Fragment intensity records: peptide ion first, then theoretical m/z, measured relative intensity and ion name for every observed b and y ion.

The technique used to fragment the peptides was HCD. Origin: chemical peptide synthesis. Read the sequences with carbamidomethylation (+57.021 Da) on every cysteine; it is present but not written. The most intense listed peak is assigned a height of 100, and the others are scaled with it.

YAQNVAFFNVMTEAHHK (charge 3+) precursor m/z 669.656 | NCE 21
(235.108,25.0) b2
(284.172,2.8) y2
(363.166,13.9) b3
(477.209,5.6) b4
(576.278,16.7) b5
(607.293,11.1) y10(2+)
(647.315,2.8) b6
(680.827,22.2) y11(2+)
(716.346,100.0) y12(2+)
(722.358,5.6) y6
(765.880,22.2) y13(2+)
(822.901,55.6) y14(2+)
(853.398,11.1) y7
(886.930,50.0) y15(2+)
(922.449,19.4) y16(2+)

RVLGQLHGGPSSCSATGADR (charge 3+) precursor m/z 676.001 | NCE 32
(175.119,36.0) y1
(369.261,5.0) b3
(402.746,42.0) b7(2+)
(418.204,14.0) y4
(426.282,4.0) b4
(431.256,40.0) b8(2+)
(459.767,51.0) b9(2+)
(508.293,5.0) b10(2+)
(519.252,17.0) y5
(551.809,14.0) b11(2+)
(554.341,43.0) b5
(554.738,17.0) y11(2+)
(590.289,18.0) y6
(595.325,8.0) b12(2+)
(667.425,100.0) b6
(675.341,7.0) b13(2+)
(677.321,25.0) y7
(680.289,23.0) y14(2+)
(718.857,7.0) b14(2+)
(754.375,4.0) b15(2+)
(804.484,31.0) b7
(829.371,4.0) y17(2+)
(837.352,27.0) y8
(861.505,10.0) b8
(918.527,19.0) b9
(924.384,37.0) y9
(926.442,6.0) b19(2+)
(1011.416,20.0) y10
(1108.469,39.0) y11
(1165.490,31.0) y12
(1222.512,73.0) y13
(1359.571,5.0) y14

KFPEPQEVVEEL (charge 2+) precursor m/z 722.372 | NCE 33
(132.102,100.0) y1
(261.145,27.4) y2
(276.171,27.4) b2
(364.192,9.8) b6(2+)
(373.223,3.9) b3
(390.187,11.8) y3
(428.714,49.0) b7(2+)
(478.248,41.2) b8(2+)
(489.255,5.9) y4
(502.266,49.0) b4
(527.782,13.7) b9(2+)
(592.303,5.9) b10(2+)
(656.825,3.9) b11(2+)
(727.377,17.7) b6
(856.420,66.7) b7
(942.478,5.9) y8
(955.488,84.3) b8
(1054.557,52.9) b9
(1168.573,2.0) y10
(1183.599,39.2) b10
(1312.642,7.8) b11

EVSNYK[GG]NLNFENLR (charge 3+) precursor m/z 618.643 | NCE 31
(175.119,14.0) y1
(229.118,18.0) b2
(288.203,7.0) y2
(339.682,4.0) y5(2+)
(402.246,34.0) y3
(453.246,3.0) y7(2+)
(531.289,53.0) y4
(631.336,14.0) y9(2+)
(678.357,99.0) y5
(712.868,16.0) y10(2+)
(769.889,2.0) y11(2+)
(792.400,100.0) y6
(813.405,15.0) y12(2+)
(835.394,4.0) b6
(905.484,26.0) y7
(949.437,4.0) b7
(1019.527,38.0) y8
(1261.665,7.0) y9

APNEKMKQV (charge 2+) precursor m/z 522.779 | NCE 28
(169.097,9.0) b2
(246.145,15.0) y2
(374.240,7.0) y3
(464.239,52.0) b8(2+)
(487.260,100.0) y8(2+)
(540.278,9.0) b5
(633.375,11.0) y5
(671.318,12.0) b6
(762.418,9.0) y6
(799.413,20.0) b7
(876.461,23.0) y7

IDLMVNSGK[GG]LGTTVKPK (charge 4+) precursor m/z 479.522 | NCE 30
(147.113,14.0) y1
(229.118,100.0) b2
(244.166,69.0) y2
(286.692,5.0) y5(2+)
(342.202,30.0) b3
(365.727,7.0) y7(2+)
(372.261,27.0) y3
(422.269,6.0) y8(2+)
(471.329,12.0) y4
(473.243,8.0) b4
(481.616,3.0) y13(3+)
(525.296,2.0) y14(3+)
(543.338,8.0) y9(2+)
(557.975,2.0) b15(3+)
(571.848,24.0) y10(2+)
(572.377,27.0) y5
(615.364,45.0) y11(2+)
(672.386,72.0) y12(2+)
(721.920,66.0) y13(2+)
(730.446,63.0) y7
(772.411,3.0) b14(2+)
(787.440,55.0) y14(2+)
(843.530,33.0) y8
(1142.689,4.0) y10
(1229.721,4.0) y11